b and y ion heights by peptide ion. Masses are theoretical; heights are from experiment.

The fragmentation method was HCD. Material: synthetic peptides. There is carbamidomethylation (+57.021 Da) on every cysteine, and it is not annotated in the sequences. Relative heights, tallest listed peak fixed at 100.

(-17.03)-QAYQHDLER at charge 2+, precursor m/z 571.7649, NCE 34
968.411 [5.00] b(8)
960.453 [3.00] y(7)
839.368 [5.00] b(7)
797.390 [20.00] y(6)
726.284 [17.00] b(6)
669.331 [100.00] y(5)
611.257 [8.00] b(5)
532.273 [83.98] y(4)
516.249 [3.00] y(8)^2
480.730 [17.00] y(7)^2
474.198 [3.00] b(4)
417.246 [52.98] y(3)
399.199 [6.00] y(6)^2
346.140 [18.01] b(3)
335.169 [52.98] y(5)^2
304.162 [16.00] y(2)
183.076 [3.00] b(2)
175.119 [41.99] y(1)

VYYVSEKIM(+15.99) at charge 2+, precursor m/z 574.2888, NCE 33
1048.502 [5.00] y(8)
885.439 [68.02] y(7)
722.375 [54.98] y(6)
623.307 [97.02] y(5)
536.275 [15.00] y(4)
426.202 [21.00] b(3)
407.232 [36.01] y(3)
279.137 [18.01] y(2)
263.139 [100.00] b(2)
166.053 [10.00] y(1)

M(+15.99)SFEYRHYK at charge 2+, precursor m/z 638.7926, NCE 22
1130.472 [23.00] b(8)
1042.510 [24.00] y(7)
967.409 [50.00] b(7)
895.442 [20.00] y(6)
766.399 [27.00] y(5)
565.740 [100.00] b(8)^2
511.186 [14.00] b(4)
484.208 [18.01] b(7)^2
382.143 [13.00] b(3)
310.176 [42.99] y(2)
235.075 [24.00] b(2)
147.113 [34.01] y(1)

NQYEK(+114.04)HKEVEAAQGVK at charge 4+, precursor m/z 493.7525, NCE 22
863.911 [6.00] b(14)^2
771.371 [35.01] b(12)^2
735.852 [41.99] b(11)^2
702.378 [18.01] y(7)
700.334 [27.00] b(10)^2
635.812 [13.00] b(9)^2
619.987 [24.00] y(15)^3
586.278 [7.00] b(8)^2
577.300 [100.00] y(14)^3
576.276 [3.00] b(14)^3
573.336 [68.99] y(6)
557.269 [13.00] b(13)^3
521.757 [3.00] b(7)^2
514.583 [45.00] b(12)^3
502.298 [60.01] y(5)
490.904 [38.99] b(11)^3
467.225 [60.99] b(10)^3
431.261 [71.00] y(4)
424.211 [16.00] b(9)^3
303.203 [54.00] y(3)
287.171 [17.00] y(6)^2
251.653 [15.00] y(5)^2
246.181 [2.00] y(2)
243.109 [24.00] b(2)
216.134 [9.00] y(4)^2
147.113 [12.00] y(1)

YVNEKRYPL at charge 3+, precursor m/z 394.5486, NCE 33
919.500 [31.01] y(7)
805.457 [52.98] y(6)
790.421 [7.00] b(6)
676.414 [73.00] y(5)
548.319 [37.01] y(4)
509.788 [56.01] y(8)^2
460.253 [100.00] y(7)^2
403.232 [22.00] y(6)^2
395.714 [4.00] b(6)^2
392.218 [9.00] y(3)
377.182 [1.00] b(3)
338.711 [12.00] y(5)^2
263.139 [5.00] b(2)
229.155 [60.99] y(2)
132.102 [8.00] y(1)

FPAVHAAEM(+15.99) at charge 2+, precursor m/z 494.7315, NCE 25
841.387 [25.00] y(8)
823.410 [22.00] b(8)
744.334 [32.01] y(7)
694.367 [12.00] b(7)
673.297 [4.00] y(6)
623.330 [4.00] b(6)
574.229 [5.00] y(5)
552.293 [5.00] b(5)
437.170 [7.00] y(4)
421.197 [100.00] y(8)^2
415.234 [2.00] b(4)
366.133 [4.00] y(3)
316.166 [3.00] b(3)
295.096 [9.00] y(2)
245.128 [10.00] b(2)
166.053 [27.00] y(1)

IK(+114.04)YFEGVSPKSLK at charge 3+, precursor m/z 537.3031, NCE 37
1254.673 [9.00] y(11)
1091.609 [25.00] y(10)
951.493 [6.00] b(7)
944.541 [39.99] y(9)
852.425 [33.01] b(6)
815.499 [54.98] y(8)
795.404 [5.00] b(5)
758.477 [10.00] y(7)
748.909 [3.00] y(12)^2
666.361 [18.99] b(4)
659.409 [100.00] y(6)
632.340 [8.00] b(10)^2
627.840 [7.00] y(11)^2
572.377 [100.00] y(5)
546.308 [7.00] y(10)^2
519.293 [17.00] b(3)
475.324 [22.00] y(4)
408.253 [9.00] y(8)^2
356.229 [10.00] b(2)
347.229 [41.99] y(3)
330.208 [27.00] y(6)^2
286.692 [23.00] y(5)^2
260.197 [9.00] y(2)
147.113 [35.01] y(1)

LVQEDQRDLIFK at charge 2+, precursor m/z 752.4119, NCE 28
1357.711 [34.01] b(11)
1291.664 [28.00] y(10)
1210.643 [100.00] b(10)
1163.605 [22.00] y(9)
1097.559 [49.00] b(9)
1034.563 [13.00] y(8)
984.474 [35.01] b(8)
919.536 [23.00] y(7)
869.448 [5.00] b(7)
791.477 [4.00] y(6)
695.870 [25.00] y(11)^2
646.336 [54.00] y(10)^2
635.376 [4.00] y(5)
605.825 [4.00] b(10)^2
585.288 [5.00] b(5)
582.306 [2.00] y(9)^2
549.283 [15.00] b(9)^2
520.349 [17.00] y(4)
517.785 [2.00] y(8)^2
492.741 [14.00] b(8)^2
470.261 [3.00] b(4)
460.272 [3.00] y(7)^2
407.265 [11.00] y(3)
341.218 [9.00] b(3)
294.181 [97.02] y(2)
213.160 [14.00] b(2)
147.113 [36.01] y(1)

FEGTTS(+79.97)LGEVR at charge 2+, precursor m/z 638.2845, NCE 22
1128.493 [5.00] y(10)
1101.450 [2.00] b(10)
1002.382 [3.00] b(9)
999.451 [100.00] y(9)
942.429 [9.00] y(8)
841.382 [18.01] y(7)
740.334 [17.00] y(6)
573.336 [12.00] y(5)
564.750 [17.00] y(10)^2
536.235 [3.00] b(5)
500.229 [16.00] y(9)^2
460.251 [29.00] y(4)
435.187 [12.00] b(4)
421.194 [3.00] y(7)^2
403.230 [4.00] y(3)
334.140 [11.00] b(3)
277.118 [74.02] b(2)
274.187 [15.00] y(2)
175.119 [8.00] y(1)

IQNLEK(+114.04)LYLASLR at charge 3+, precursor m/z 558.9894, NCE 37
1206.684 [11.00] y(9)
1077.641 [14.00] y(8)
840.457 [5.00] b(6)
835.504 [45.00] y(7)
722.420 [97.02] y(6)
615.348 [2.00] b(9)^2
559.356 [100.00] y(5)
469.277 [7.00] b(4)
446.272 [79.98] y(4)
375.235 [22.00] y(3)
356.193 [18.01] b(3)
288.203 [4.00] y(2)
242.150 [29.00] b(2)
175.119 [20.00] y(1)

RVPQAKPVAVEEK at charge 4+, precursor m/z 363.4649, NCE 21
771.425 [8.00] y(7)
680.420 [8.00] b(6)
575.304 [14.00] y(5)
552.325 [15.00] b(5)
523.827 [6.00] b(10)^2
504.266 [41.99] y(4)
485.782 [4.00] y(9)^2
481.288 [12.00] b(4)
474.293 [100.00] b(9)^2
450.263 [2.00] y(8)^2
438.774 [75.00] b(8)^2
405.198 [39.99] y(3)
399.228 [4.00] y(11)^3
389.240 [10.00] b(7)^2
386.216 [3.00] y(7)^2
353.230 [2.00] b(3)
340.714 [2.00] b(6)^2
288.155 [2.00] y(5)^2
276.155 [17.00] y(2)
256.177 [34.01] b(2)
252.637 [15.00] y(4)^2
241.148 [3.00] b(4)^2
147.113 [10.00] y(1)

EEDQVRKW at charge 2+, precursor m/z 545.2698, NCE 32
960.490 [11.00] y(7)
885.442 [34.01] b(7)
831.447 [100.00] y(6)
757.348 [11.00] b(6)
716.420 [40.99] y(5)
588.362 [42.99] y(4)
489.293 [42.99] y(3)
480.749 [18.99] y(7)^2
443.225 [28.00] b(7)^2
416.227 [30.00] y(6)^2
358.714 [16.00] y(5)^2
333.192 [18.01] y(2)
259.092 [15.00] b(2)
205.097 [33.01] y(1)